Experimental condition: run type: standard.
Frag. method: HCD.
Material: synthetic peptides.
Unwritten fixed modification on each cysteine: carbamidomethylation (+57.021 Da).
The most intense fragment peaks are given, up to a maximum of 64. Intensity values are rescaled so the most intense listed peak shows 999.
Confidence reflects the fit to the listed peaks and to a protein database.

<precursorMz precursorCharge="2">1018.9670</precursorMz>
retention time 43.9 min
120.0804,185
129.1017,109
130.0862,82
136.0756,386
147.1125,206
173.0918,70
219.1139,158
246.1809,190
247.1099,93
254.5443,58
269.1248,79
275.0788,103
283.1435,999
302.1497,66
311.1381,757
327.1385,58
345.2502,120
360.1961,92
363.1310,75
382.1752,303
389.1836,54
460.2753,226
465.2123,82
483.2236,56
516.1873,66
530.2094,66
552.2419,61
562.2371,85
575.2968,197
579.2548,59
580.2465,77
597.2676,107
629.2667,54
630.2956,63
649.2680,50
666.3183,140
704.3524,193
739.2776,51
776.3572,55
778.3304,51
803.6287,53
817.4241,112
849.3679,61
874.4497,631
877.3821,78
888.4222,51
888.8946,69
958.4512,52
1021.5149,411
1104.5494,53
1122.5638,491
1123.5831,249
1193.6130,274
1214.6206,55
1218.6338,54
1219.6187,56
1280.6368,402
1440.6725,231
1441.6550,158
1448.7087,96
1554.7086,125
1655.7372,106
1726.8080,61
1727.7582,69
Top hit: YFATNCSATFGLEDDVVK - near certain
Elemental formula: C90H133N21O31S; Monoisotopic mass: 2035.9197 Da; Precursor error: -0.1 ppm; Residues whose order the peaks leave open: Y1-F2
Identified fragments:
a2 283.1435
b2 311.1381
y8 874.4497
y10 1122.5638
y9 1021.5149
y12 1280.6368
immonium Y 136.0756
b3 382.1752
y11 1193.6130
y13 1440.6725
y4 460.2753
y1 147.1125
y5 575.2968
y6 704.3524
y2 246.1809
immonium F 120.0804
FA internal 219.1139
y14 1554.7086
y3 345.2502
y7 817.4241
y1-H2O 129.1017
b5 597.2676
y15 1655.7372
NC internal 275.0788
y1-NH3 130.0862
b4-H2O 465.2123
b5-NH3 580.2465
AT internal 173.0918
y16 1726.8080
b5-H2O 579.2548
b4 483.2236
y10-H2O 1104.5494
b6-H2O 739.2776